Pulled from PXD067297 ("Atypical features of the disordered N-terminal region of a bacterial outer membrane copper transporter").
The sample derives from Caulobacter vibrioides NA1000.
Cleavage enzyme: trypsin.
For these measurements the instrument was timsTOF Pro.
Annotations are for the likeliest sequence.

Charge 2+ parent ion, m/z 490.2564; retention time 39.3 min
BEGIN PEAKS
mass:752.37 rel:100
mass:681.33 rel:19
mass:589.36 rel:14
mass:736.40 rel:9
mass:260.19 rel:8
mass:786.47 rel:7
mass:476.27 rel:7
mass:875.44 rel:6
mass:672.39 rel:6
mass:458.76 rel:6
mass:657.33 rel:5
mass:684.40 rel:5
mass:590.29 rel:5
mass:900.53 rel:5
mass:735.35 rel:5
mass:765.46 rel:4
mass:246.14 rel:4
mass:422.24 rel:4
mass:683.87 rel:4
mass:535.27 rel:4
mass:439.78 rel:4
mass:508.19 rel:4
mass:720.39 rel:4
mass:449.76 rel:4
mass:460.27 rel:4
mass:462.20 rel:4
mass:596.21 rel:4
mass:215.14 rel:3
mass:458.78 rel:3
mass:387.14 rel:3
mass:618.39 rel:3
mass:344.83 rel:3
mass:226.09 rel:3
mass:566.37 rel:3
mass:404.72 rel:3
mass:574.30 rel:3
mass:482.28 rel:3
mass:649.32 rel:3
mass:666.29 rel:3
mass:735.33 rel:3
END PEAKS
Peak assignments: 681.33: y5 | 752.37: y6 | 735.35: y6-17
Candidate peptides:
* NIAFLMDR: 80%
Neutral mass: 978.498 Da